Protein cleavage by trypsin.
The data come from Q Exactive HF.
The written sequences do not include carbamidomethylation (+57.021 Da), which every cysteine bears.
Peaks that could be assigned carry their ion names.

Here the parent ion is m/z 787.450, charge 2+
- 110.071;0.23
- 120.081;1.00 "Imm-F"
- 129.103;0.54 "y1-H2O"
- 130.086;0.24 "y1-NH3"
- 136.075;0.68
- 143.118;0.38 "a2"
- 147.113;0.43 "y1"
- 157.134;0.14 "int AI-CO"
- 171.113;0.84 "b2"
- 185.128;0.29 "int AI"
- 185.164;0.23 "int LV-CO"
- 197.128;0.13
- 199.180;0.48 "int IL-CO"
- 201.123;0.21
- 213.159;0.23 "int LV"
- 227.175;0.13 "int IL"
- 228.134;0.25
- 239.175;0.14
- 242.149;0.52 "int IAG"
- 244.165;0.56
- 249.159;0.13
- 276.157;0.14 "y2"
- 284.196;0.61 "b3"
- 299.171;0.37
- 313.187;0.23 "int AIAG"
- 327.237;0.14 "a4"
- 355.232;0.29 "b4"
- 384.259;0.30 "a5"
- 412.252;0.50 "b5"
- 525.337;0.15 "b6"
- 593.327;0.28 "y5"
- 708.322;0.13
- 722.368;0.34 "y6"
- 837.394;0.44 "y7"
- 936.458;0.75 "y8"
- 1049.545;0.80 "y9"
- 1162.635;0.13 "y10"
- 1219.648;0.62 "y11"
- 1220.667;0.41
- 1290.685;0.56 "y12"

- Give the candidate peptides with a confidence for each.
  VAIAGILVDEGFIEK, probable, 90%

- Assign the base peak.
  At m/z 120.081 the ion is Imm-F, which denotes the immonium ion of phenylalanine.

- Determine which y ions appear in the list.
  y1, y2, y5, y6, y7, y8, y9, y10, y11 and y12.